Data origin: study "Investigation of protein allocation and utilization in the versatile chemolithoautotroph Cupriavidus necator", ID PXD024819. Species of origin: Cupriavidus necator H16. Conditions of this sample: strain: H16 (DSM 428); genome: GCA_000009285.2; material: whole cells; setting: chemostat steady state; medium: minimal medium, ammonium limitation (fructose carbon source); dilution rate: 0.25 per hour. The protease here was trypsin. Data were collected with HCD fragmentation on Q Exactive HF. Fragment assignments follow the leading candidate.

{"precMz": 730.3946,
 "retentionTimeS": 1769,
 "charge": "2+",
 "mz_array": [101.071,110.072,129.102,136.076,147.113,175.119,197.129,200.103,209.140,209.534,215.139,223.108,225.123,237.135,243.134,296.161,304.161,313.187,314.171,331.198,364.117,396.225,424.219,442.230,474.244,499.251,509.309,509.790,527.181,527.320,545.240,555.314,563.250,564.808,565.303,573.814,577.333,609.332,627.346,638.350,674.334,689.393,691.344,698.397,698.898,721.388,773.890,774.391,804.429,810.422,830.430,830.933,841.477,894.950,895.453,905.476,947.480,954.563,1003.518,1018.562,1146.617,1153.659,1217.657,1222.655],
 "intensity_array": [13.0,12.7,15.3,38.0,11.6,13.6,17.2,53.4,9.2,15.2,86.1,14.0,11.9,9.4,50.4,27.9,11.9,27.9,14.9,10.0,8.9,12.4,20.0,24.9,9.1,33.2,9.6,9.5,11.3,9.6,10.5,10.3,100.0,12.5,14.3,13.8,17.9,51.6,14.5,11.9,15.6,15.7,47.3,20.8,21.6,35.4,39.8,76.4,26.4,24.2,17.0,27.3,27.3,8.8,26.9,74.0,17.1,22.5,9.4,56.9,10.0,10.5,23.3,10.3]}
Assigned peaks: {"563.250": "y5", "215.139": "a2", "905.476": "y8", "1018.562": "y9", "200.103": "internal-AQ", "609.332": "y11^2+", "243.134": "b2", "691.344": "y6", "721.388": "prec-H2O^2+", "499.251": "y5-CH4SO", "296.161": "b3-H2O", "313.187": "internal-IAQ", "841.477": "y8-CH4SO", "804.429": "y7", "442.230": "b4", "1217.657": "y11", "954.563": "y9-CH4SO", "698.898": "prec-CH4SO^2+ iso1", "698.397": "prec-CH4SO^2+", "424.219": "b4-H2O", "577.333": "y11-CH4SO^2+", "129.102": "y1-H2O", "314.171": "b3", "627.346": "y6-CH4SO", "565.303": "y10-NH3^2+", "573.814": "y10^2+", "101.071": "imm(Q)", "564.808": "y10-H2O^2+", "638.350": "b6-H2O", "225.123": "b2-H2O", "147.113": "y1", "545.240": "y5-H2O", "1153.659": "y11-CH4SO", "555.314": "b5", "1146.617": "y10", "527.320": "a5"}
Assignment: EIAQLTIKPGM[+15.9949]DK (high)
Precursor error: -0.4 ppm | Cleavages seen: 8 of 12 | Species: Cupriavidus necator | Neutral mass: 1458.775 Da | Residues the ladder does not order: E1-I2, P9-D12